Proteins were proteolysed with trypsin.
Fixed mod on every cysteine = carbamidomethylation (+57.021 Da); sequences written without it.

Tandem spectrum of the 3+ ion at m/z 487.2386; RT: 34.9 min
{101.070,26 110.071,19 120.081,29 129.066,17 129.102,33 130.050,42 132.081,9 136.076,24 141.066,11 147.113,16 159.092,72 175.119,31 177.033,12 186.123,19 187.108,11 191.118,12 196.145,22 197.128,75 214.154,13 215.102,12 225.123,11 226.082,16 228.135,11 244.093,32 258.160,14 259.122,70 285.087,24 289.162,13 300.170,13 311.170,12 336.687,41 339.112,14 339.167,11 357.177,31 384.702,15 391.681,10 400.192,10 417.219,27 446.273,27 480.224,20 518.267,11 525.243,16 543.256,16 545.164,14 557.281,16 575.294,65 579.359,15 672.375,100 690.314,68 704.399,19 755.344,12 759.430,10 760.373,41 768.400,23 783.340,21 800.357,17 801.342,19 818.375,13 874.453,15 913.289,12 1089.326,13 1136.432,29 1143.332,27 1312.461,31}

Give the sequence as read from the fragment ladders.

Neutral mass 1458.694 Da (precursor m/z 487.2386, 3+).

Starting from water plus a proton (19.018), the y series reads from the C-terminus:
y1 175.119: +156.101 = R
y2 289.162: +114.043 = N
y3 417.219: +128.057 = Q
y4 518.267: +101.048 = T
y5 575.294: +57.027 = G
y6 690.314: +115.020 = D
y7 818.375: +128.061 = Q
End of the y ladder to MH+: 641.33 = a gap (residues unknown)

b series, reading in from the N-terminus, initial value a proton (1.007):
b2 244.093: +243.086 = a gap that may be D + Q, or E + N, or G + W (this step gives no order)
b3 357.177: +113.084 = L/I
b4 543.256: +186.079 = W

From b 543.256, y 818.375 and the neutral mass: 99.08 = V

Sequence with mass gaps: <243.086>LWVQDGTQNR. Mass does not tell L from I, so L stands for either.

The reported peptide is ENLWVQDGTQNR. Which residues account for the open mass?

243.086: EN, 243.086 by calculation
Its calculated mass is 1458.685 Da, and the precursor gives 1458.694.

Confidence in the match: high, 90%
Peak annotations:
- 101.07: Q immonium
- 159.09: W immonium
- 175.12: y1
- 226.08: b2-H2O
- 244.09: b2
- 289.16: y2
- 339.17: b3-H2O
- 357.18: b3
- 400.19: y3-NH3
- 417.22: y3
- 518.27: y4
- 525.24: b4-H2O
- 543.26: b4
- 557.28: y5-H2O
- 575.29: y5
- 690.31: y6
- 800.36: y7-H2O
- 801.34: y7-NH3
- 818.38: y7